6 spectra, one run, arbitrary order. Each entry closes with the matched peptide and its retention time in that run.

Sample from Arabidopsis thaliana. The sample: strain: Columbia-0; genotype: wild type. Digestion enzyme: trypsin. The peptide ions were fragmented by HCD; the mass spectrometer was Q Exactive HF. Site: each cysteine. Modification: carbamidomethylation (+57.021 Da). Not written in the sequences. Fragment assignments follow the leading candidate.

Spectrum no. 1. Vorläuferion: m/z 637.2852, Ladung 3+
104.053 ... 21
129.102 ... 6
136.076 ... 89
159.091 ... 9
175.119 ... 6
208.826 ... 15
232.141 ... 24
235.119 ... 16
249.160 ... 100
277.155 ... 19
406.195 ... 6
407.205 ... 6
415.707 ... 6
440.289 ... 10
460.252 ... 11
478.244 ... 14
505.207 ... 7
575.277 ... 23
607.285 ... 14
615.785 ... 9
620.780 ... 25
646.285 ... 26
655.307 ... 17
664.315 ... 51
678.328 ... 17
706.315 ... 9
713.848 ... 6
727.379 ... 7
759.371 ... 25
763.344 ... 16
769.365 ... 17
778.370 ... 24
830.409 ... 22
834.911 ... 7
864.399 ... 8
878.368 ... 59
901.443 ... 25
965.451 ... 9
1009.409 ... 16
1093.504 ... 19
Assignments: 878.368: y8, 646.285: b6, 759.371: b7, 901.443: b9, 232.141: y2, 575.277: y5, 830.409: b8, 104.053: immonium M, 763.344: y7, 1009.409: y9, 460.252: y4, 706.315: y6, 505.207: y9^2, 175.119: y1, 415.707: b8^2
Plausible peptides:
1) KAMDEAIAAMN(+0.98)GMDLDGR (99%)
Retention time: 73.3 min

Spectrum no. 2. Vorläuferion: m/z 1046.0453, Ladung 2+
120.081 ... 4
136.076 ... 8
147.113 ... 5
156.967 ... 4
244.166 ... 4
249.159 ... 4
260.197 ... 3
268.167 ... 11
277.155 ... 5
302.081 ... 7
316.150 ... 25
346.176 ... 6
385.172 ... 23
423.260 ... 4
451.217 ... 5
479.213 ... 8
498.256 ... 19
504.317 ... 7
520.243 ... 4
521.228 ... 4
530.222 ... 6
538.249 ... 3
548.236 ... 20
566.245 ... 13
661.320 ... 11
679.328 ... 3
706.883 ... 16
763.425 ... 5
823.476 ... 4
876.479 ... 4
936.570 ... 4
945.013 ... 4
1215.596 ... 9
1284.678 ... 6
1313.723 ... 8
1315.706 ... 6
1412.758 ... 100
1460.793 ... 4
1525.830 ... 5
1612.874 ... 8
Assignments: 1412.758: y11, 316.150: b3, 548.236: b5-18, 706.883: y11^2, 566.245: b5, 661.320: b6-18, 479.213: b4, 136.076: immonium Y, 1612.874: y13, 504.317: y4, 1315.706: y10, 763.425: y12^2, 1525.830: y12, 277.155: internal LY, 451.217: a4, 147.113: y1, 945.013: y15^2, 823.476: y6, 249.159: internal LY-28, 936.570: y7, 120.081: immonium F, 260.197: y2, 538.249: a5, 679.328: b6
Plausible peptides:
1) SDLYSIPYSEIYRPFLK (99%)
Retention time: 100.5 min

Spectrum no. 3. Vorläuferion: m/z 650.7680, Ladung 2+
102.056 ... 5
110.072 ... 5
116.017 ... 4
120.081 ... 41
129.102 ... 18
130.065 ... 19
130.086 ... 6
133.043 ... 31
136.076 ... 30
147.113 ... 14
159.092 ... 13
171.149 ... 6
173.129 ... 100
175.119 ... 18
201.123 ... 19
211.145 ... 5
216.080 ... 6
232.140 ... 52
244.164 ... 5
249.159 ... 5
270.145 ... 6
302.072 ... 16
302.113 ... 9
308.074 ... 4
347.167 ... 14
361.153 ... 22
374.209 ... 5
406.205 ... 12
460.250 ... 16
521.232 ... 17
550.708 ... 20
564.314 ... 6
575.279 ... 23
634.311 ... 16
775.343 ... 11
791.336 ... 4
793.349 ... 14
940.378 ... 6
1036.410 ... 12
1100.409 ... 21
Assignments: 173.129: a2, 232.140: y2, 133.043: immonium C(cam), 575.279: y5, 361.153: b3, 1100.409: y8, 550.708: y8^2, 201.123: b2, 175.119: y1, 460.250: y4, 347.167: y3, 793.349: y6, 159.092: immonium W, 1036.410: y8-64, 775.343: y6-18, 940.378: y7, 308.074: internal CM(+15.99)
Plausible peptides:
1) SICM(+15.99)W(+31.99)DLDGR (90%)
Retention time: 82.2 min

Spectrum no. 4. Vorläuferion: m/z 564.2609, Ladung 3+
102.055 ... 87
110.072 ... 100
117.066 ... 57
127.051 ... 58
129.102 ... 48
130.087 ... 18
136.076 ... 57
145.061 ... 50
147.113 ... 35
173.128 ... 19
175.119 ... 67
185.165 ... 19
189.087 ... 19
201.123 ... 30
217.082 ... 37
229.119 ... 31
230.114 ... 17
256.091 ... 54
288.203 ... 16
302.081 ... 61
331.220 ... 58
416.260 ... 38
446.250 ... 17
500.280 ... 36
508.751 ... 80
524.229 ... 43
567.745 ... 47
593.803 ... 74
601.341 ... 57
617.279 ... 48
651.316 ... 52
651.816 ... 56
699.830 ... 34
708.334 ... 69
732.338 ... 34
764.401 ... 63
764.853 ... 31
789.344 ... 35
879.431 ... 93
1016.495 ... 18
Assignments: 102.055: immonium E, 175.119: y1, 331.220: y2, 617.279: y10^2, 567.745: y9^2, 524.229: y8^2, 789.344: y13^2, 229.119: b2, 201.123: a2, 446.250: y3
Plausible peptides:
1) IDTQVSPEEMN(+0.98)DRR (95%)
Retention time: 45.6 min

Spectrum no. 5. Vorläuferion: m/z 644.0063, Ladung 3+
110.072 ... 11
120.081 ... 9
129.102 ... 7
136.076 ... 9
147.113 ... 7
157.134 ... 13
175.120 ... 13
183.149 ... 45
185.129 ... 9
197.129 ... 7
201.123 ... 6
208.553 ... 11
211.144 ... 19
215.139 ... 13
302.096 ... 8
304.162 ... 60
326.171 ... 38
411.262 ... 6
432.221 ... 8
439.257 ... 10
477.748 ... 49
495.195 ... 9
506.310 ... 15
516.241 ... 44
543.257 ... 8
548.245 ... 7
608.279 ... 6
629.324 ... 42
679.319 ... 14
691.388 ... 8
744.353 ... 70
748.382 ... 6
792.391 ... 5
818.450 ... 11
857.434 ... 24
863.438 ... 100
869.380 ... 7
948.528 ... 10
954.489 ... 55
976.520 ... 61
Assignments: 863.438: b10, 744.353: y6, 976.520: b11, 304.162: y2, 954.489: y8, 477.748: y8^2, 183.149: internal IP-28, 516.241: y4, 629.324: y5, 326.171: internal DIP, 857.434: y7, 211.144: internal IP, 506.310: b5, 175.120: y1, 157.134: a2, 110.072: immonium H, 439.257: internal DIPI, 948.528: a11, 185.129: b2, 432.221: b10^2, 691.388: b8
Plausible peptides:
1) AIALHGGAGDIPIDLPDER (99%)
Retention time: 80.5 min

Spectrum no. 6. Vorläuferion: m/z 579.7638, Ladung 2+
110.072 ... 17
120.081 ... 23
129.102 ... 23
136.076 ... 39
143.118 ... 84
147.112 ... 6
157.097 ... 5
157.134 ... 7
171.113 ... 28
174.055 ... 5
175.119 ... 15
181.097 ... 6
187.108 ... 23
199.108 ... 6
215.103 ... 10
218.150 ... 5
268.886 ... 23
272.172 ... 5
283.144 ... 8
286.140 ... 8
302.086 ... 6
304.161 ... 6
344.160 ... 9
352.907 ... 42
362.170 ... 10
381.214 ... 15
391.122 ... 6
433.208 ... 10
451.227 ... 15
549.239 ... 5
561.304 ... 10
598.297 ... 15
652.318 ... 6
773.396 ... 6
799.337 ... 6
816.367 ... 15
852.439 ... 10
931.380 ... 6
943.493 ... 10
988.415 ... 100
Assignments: 988.415: y7, 143.118: a2, 171.113: b2, 129.102: internal VG-28, 120.081: immonium F, 816.367: y5, 451.227: y3, 598.297: y4, 175.119: y1, 391.122: internal GDW(+31.99), 304.161: y2, 799.337: y5-17, 157.097: internal VG
Plausible peptides:
1) AVGDW(+31.99)FFER (90%)
Retention time: 85.4 min